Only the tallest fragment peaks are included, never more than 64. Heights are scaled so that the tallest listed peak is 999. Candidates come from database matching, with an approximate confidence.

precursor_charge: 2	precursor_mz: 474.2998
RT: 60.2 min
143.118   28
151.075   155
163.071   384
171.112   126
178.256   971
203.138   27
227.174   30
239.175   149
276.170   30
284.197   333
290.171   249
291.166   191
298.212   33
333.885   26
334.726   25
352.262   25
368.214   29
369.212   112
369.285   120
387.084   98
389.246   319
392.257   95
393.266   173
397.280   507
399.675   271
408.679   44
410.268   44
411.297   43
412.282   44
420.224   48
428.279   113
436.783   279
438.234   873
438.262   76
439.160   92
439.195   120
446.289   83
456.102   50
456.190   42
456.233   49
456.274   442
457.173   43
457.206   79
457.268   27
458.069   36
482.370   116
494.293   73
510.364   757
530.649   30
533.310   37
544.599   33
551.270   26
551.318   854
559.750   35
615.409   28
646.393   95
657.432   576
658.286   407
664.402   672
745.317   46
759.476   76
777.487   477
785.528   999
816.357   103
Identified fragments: 143.118 is a_2 | 163.071 is y_2 | 171.112 is b_2 | 227.174 is int IL | 276.170 is int FK | 284.197 is b_3 | 291.166 is y_3 | 298.212 is int AIL | 369.285 is a_4 | 389.246 is y_7 2+ | 393.266 is b_7 2+ | 397.280 is b_4 | 411.297 is int AILL | 420.224 is y_4-H2O | 436.783 is b_8 2+ | 438.234 is y_4 | 482.370 is a_5 | 510.364 is b_5 | 533.310 is y_5-H2O | 551.318 is y_5 | 646.393 is y_6-H2O | 657.432 is b_6 | 664.402 is y_6 | 759.476 is y_7-H2O | 777.487 is y_7 | 785.528 is b_7
Top hit: VAILLFKSG (0.99)
PTMs: none | Molecular formula: C46H78N10O11 | Calculated mass: 946.5852 Da | Share of listed intensity explained: 65% | Bonds covered: 7 of 8

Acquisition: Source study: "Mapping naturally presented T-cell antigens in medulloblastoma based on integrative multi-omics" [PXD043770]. Origin (species): Homo sapiens. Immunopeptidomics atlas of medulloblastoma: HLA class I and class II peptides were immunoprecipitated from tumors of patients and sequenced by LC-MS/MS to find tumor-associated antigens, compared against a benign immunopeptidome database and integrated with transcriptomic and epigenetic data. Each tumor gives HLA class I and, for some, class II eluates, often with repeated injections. Recorded for this sample: material: brain tumor tissue; clinical group: medulloblastoma; extract: HLA class I immunoprecipitation (W6/32). No protease was used to prepare these peptides. Note that the data were acquired on Orbitrap Fusion Lumos with CID fragmentation.